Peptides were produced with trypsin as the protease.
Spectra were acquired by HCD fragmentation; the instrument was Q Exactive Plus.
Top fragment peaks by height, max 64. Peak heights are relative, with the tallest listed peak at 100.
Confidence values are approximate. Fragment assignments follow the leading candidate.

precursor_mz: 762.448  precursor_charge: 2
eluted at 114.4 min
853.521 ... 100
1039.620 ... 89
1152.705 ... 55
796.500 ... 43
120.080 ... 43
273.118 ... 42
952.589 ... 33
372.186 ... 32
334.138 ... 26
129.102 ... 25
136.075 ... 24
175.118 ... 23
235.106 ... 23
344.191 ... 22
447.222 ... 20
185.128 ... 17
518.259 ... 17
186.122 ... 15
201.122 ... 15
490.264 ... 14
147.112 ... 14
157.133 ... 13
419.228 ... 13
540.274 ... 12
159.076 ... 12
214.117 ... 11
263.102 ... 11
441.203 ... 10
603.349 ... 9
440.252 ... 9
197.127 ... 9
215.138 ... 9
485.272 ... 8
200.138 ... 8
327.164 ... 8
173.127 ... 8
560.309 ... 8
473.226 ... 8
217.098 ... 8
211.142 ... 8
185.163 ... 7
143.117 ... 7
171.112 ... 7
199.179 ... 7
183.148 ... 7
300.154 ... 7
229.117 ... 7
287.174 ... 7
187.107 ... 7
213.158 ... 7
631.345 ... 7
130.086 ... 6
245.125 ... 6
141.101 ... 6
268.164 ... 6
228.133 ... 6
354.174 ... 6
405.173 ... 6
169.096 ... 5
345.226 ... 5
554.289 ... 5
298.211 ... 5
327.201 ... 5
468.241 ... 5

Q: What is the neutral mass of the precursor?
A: 1522.881 Da, the result of (m/z minus 1.00728) times 2.

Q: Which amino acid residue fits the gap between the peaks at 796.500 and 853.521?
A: Gap of 57.021 observed, consistent with residue mass 57.021 for glycine (G).

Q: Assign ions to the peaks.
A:
y1: 175.118
y3: 345.226
y7: 796.500
y8: 853.521
y9: 952.589
y10: 1039.620
y11: 1152.705
b2: 159.076
b3: 273.118
b4: 372.186
b5: 485.272
b4-H2O: 354.174
b5-NH3: 468.241
b6-H2O: 554.289
a3: 245.125
a4: 344.191
internal GL-CO: 143.117
internal SV-H2O: 169.096
internal GL: 171.112
internal LS-CO: 173.127
internal PL-CO: 183.148
internal VL-CO: 185.163
internal NV-CO: 186.122
internal SV: 187.107
internal LS: 201.122
internal PL: 211.142
internal VL: 213.158
internal NV: 214.117
internal GPL: 268.164
internal NVL: 327.201

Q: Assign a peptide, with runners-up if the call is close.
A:
  SANVLSVGPLLQGLR, 99%